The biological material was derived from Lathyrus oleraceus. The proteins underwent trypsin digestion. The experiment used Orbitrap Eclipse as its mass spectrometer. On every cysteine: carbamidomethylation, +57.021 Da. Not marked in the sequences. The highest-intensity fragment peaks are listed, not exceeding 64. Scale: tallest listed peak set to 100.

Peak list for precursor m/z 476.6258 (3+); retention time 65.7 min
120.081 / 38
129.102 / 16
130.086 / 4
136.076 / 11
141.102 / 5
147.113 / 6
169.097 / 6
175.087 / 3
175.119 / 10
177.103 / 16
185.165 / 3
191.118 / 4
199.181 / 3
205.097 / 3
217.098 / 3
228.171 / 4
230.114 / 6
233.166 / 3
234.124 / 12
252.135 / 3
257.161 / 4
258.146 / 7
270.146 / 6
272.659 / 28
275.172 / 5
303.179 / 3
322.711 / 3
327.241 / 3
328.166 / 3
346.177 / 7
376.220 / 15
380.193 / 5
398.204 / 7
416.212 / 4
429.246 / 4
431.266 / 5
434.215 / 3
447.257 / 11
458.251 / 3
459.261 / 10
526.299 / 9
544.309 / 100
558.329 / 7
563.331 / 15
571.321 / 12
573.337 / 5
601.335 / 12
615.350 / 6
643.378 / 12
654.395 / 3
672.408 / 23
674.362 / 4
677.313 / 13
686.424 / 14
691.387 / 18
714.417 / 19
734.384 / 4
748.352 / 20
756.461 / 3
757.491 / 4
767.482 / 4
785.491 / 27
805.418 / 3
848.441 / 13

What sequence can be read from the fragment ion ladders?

Charge 3+ and m/z 476.6258 put the neutral mass of the precursor at 1426.856 Da.

y-ion series, C-terminus onward, starting at 19.018 (water plus a proton):
y1 147.113: +128.095 = K
y2 275.172: +128.059 = Q
y3 376.220: +101.048 = T
y4 447.257: +71.037 = A
y5 544.309: +97.052 = P
y6 643.378: +99.069 = V
y7 756.461: +113.083 = L/I
MH+ minus the last y ion: 671.40 = a gap (residues unknown)

For the b series, read from the N-terminus and start from a proton (1.007):
b2 228.171: +227.164 = maybe K + V; order not shown
b3 327.241: +99.070 = V
b 672.408: +345.167 = a gap (residues unknown)
b 785.491: +113.083 = L/I

Together the steps give {227.164}V{345.167}LVPATQK, with each open stretch written as its mass. L is written for L/I.

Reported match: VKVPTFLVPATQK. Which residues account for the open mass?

Gap 227.164 -> VK (227.163)
Gap 345.167 -> PTF (345.169)
Its calculated mass is 1426.855 Da, and the precursor gives 1426.856.

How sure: 0.99
What each peak is: imm(F) (120.081) | y1-18 (129.102) | y1-17 (130.086) | internal-PA-28 (141.102) | y1 (147.113) | internal-PA (169.097) | b2 (228.171) | internal-TQ (230.114) | internal-PAT-18 (252.135) | y2-18 (257.161) | y2-17 (258.146) | internal-PAT (270.146) | y5^2 (272.659) | y2 (275.172) | b3 (327.241) | internal-PTF-18 (328.166) | internal-PTF (346.177) | y3 (376.220) | internal-PATQ (398.204) | y4-18 (429.246) | y4 (447.257) | internal-PTFL (459.261) | y5-18 (526.299) | y5 (544.309) | internal-PTFLV (558.329) | y6 (643.378) | b6-18 (654.395) | b6 (672.408) | y7 (756.461) | b7-18 (767.482) | b7 (785.491)